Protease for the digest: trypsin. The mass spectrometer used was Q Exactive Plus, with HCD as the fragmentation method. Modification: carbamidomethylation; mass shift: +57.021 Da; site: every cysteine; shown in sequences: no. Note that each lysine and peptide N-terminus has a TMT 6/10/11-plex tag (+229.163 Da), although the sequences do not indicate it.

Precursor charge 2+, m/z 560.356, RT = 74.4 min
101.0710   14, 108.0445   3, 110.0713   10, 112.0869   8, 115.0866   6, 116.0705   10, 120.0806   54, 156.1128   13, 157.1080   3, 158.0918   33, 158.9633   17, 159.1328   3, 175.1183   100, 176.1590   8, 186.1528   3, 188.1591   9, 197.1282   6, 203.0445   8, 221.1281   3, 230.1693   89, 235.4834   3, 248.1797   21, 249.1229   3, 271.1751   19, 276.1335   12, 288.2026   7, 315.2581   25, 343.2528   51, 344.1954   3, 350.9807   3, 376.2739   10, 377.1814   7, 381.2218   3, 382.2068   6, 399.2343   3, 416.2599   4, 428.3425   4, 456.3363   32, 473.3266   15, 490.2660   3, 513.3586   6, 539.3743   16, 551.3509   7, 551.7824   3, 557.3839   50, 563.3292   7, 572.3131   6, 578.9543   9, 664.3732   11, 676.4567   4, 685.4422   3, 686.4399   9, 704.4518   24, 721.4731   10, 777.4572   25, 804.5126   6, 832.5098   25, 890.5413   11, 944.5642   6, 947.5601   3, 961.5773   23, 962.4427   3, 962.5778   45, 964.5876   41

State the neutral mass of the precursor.
Multiplying (m/z − 1.00728) by 2 gives a neutral mass of 1118.697 Da.

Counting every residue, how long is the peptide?
Its length is 7 residues.

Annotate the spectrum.
y1+ (175.1183); whole tag (230.1693); F immonium (120.0806); b1+ (343.2528); b3+ (557.3839); y1-NH3+ (158.0918); b2+ (456.3363); b5+ (832.5098); a1+ (315.2581); y6+ (777.4572); b4+ (704.4518); y2-NH3+ (271.1751); b3-H2O+ (539.3743); Q immonium (101.0710); internal-FQ (276.1335); y5+ (664.3732); b4-H2O+ (686.4399); R-NH3 immonium (112.0869); y2+ (288.2026); internal-TFQ (377.1814); p-H2O++ (551.3509); y4+ (563.3292); a5+ (804.5126); y3+ (416.2599); a2+ (428.3425); a4+ (676.4567); internal-TF (249.1229); y3-NH3+ (399.2343); internal-ITFQ (490.2660); y1-H2O+ (157.1080); internal-TF-CO (221.1281)

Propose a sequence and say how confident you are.
LITFQLR
Posterior probability: 99%

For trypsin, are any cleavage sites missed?
Missed sites: 0.

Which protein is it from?
E3 ubiquitin-protein ligase TRIM33 (Trim33, Q99PP7), residues 450 to 456 (not unique: other genes encoding it, 1).

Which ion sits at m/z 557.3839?
What appears at m/z 557.3839 is b3+, namely the first 3 residues (LIT), charge 1+.